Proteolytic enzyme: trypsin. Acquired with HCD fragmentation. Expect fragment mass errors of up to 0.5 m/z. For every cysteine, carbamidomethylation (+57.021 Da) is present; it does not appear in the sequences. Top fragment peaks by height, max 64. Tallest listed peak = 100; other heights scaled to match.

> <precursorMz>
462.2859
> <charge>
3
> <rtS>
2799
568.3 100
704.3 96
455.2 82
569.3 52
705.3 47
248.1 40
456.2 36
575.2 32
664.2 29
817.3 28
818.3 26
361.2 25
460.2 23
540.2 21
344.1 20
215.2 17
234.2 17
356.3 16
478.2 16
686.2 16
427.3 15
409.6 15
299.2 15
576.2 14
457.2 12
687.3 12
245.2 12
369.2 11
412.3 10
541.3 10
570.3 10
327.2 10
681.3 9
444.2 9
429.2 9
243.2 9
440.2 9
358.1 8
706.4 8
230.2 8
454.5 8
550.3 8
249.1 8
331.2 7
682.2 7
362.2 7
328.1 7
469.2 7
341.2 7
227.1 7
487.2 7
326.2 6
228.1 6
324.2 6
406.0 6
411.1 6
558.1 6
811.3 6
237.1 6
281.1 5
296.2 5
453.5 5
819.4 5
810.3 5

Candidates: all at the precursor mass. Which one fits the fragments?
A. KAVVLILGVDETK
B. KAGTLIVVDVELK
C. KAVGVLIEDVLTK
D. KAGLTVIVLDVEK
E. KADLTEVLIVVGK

KAVGVLIEDVLTK, option C. Count the b and y ions that match: 6 for A, 1 for B, 18 for C, 2 for D and 1 for E.

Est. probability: 0.99
Peak assignments: y2-H2O = 230.2 | y2 = 248.1 | b3-H2O = 281.1 | b3 = 299.2 | b7++ = 341.2 | b4 = 356.3 | y3 = 361.2 | y3 isotope = 362.2 | a5 = 427.3 | b5 = 455.2 | y4 = 460.2 | b6 = 568.3 | y5 = 575.2 | y5 isotope = 576.2 | y6 = 704.3 | y6 isotope = 705.3 | b8 = 810.3 | y7 = 817.3